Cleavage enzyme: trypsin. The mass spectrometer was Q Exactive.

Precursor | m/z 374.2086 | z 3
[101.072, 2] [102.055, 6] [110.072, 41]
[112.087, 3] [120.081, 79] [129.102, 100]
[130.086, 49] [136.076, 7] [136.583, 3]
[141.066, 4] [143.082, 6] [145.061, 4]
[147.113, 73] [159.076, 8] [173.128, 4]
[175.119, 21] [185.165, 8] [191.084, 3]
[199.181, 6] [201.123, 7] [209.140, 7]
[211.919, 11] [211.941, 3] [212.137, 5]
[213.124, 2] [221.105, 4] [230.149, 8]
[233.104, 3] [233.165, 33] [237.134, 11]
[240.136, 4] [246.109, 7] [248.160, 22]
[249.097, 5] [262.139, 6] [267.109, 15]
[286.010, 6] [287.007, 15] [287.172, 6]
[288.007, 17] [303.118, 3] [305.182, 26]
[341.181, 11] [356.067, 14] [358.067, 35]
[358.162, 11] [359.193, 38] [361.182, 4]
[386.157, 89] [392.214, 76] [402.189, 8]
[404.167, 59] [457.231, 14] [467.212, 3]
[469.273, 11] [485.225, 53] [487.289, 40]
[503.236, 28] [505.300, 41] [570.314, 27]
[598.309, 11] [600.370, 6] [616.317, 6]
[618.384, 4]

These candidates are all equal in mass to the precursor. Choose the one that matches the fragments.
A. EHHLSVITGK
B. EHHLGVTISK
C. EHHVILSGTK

Choice C, EHHVILSGTK. Matching b and y ions: 4 for A, 3 for B and 10 for C.

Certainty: 0.99
Ions assigned: 129.10 -> y1-18 | 386.16 -> b3-18 | 392.21 -> y4 | 147.11 -> y1 | 404.17 -> b3 | 485.23 -> b4-18 | 130.09 -> y1-17 | 505.30 -> y5 | 110.07 -> Imm-H | 487.29 -> y5-18 | 359.19 -> LSGT internal | 503.24 -> b4 | 305.18 -> y3 | 248.16 -> y2 | 267.11 -> b2 | 237.13 -> HV internal | 598.31 -> b5-18 | 230.15 -> y2-18 | 159.08 -> GT internal | 201.12 -> LS internal | 209.14 -> HV-28 internal | 246.11 -> SGT internal | 287.17 -> y3-18 | 102.06 -> a1 | 616.32 -> b5 | 600.37 -> y6-18 | 249.10 -> b2-18 | 618.38 -> y6 | 173.13 -> LS-28 internal | 145.06 -> SG internal | 141.07 -> GT-18 internal